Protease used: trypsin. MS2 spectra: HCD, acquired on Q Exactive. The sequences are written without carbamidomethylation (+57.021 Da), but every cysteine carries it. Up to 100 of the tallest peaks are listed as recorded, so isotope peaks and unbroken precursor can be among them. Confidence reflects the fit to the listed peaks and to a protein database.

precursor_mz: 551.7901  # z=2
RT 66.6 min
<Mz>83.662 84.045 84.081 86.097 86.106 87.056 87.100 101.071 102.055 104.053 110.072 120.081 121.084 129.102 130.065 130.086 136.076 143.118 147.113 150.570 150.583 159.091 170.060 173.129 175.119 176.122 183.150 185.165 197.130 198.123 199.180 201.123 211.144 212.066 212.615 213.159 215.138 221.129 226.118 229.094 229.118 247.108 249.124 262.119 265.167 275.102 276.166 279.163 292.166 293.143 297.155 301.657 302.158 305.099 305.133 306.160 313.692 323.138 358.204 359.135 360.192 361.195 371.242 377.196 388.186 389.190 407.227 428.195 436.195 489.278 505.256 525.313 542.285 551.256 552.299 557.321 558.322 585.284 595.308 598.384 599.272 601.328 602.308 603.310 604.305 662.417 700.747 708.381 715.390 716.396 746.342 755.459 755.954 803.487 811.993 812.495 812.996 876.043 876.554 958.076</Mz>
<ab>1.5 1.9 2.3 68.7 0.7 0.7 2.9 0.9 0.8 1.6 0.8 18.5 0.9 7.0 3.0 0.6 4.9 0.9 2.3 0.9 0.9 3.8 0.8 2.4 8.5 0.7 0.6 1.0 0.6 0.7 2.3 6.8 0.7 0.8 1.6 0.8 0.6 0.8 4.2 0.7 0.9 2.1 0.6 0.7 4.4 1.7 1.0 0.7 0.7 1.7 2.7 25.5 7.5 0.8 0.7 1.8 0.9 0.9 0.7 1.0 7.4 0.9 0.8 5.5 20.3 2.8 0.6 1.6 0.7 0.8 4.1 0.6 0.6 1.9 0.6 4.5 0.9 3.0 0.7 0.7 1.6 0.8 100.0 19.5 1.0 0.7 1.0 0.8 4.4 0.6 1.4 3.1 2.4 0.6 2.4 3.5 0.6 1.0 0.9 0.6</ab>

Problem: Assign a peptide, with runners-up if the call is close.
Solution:
#1 [-17.0265]-QYLLPQAMR (prob. 99%)

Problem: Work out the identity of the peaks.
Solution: 175.12 -> y1; 306.16 -> y2; 377.20 -> y3; 505.26 -> y4; 602.31 -> y5; 301.66 -> y5 2+; 715.39 -> y6; 275.10 -> b2; 388.19 -> b3; 585.28 -> y5-NH3; 293.14 -> y5-NH3 2+; 84.05 -> a1; 247.11 -> a2; 360.19 -> a3; 183.15 -> int. LP-CO; 198.12 -> int. PQ-CO; 211.14 -> int. LP; 226.12 -> int. PQ; 297.16 -> int. PQA; 428.20 -> int. PQAM; 86.10 -> imm L/I; 101.07 -> imm Q; 104.05 -> imm M; 136.08 -> imm Y; 87.10 -> imm L/I 13C; 176.12 -> y1 13C; 302.16 -> y5 2+ 13C; 361.20 -> a3 13C; 389.19 -> b3 13C; 603.31 -> y5 13C; 716.40 -> y6 13C

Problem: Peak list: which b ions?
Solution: b2 and b3.

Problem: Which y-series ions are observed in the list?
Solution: y1, y2, y3, y4, y5 and y6.